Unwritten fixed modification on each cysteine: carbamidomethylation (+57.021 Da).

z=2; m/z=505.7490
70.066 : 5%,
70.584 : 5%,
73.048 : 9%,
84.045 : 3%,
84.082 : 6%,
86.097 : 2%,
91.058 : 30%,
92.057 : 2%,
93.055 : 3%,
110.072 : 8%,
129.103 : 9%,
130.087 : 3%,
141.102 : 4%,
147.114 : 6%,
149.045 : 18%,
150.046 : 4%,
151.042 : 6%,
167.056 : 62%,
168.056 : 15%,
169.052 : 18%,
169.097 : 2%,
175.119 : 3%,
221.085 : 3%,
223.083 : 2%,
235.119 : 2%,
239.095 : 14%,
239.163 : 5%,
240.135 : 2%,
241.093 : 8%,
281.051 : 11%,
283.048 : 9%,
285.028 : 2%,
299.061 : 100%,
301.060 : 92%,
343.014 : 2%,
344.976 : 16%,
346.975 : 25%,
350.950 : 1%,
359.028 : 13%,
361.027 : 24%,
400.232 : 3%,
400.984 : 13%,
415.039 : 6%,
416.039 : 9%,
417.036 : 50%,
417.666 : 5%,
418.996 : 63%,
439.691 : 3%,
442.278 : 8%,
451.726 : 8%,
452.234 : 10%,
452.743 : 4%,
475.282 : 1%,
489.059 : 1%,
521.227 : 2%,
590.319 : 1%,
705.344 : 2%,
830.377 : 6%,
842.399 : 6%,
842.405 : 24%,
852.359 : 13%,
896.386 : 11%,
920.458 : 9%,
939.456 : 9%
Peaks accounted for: 147.114 y(1) +K | 475.282 y(4) +VTQ | 590.319 y(5) +D | 705.344 y(6) +D | 842.399 y(7) +H | 939.456 y(8) +P | 169.097 b(2) +AP | 129.103 y(1)-H2O | 130.087 y(1)-NH3 | 141.102 a(2) | 70.066 imm(P) | 84.045 imm(Q-NH3) | 84.082 imm(K-NH3) | 110.072 imm(H)
Match: APHDDVTQK, probability 0.90
Precursor error: +0.6 ppm | Bond coverage: 6 of 8 | Order taken from the database: V6-Q8

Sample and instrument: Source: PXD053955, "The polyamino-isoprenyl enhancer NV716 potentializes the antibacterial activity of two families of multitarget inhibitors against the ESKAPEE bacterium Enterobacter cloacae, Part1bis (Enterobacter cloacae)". Biological source: Enterobacter cloacae. Experimental condition: strain: ATCC 23355; material: cell lysate; extract: streptavidin enrichment of click-labelled proteins. Enzymatic digestion was performed using trypsin. Instrument: Q Exactive Plus. Fragments with a clear isotope pattern were recalculated as singly charged ions.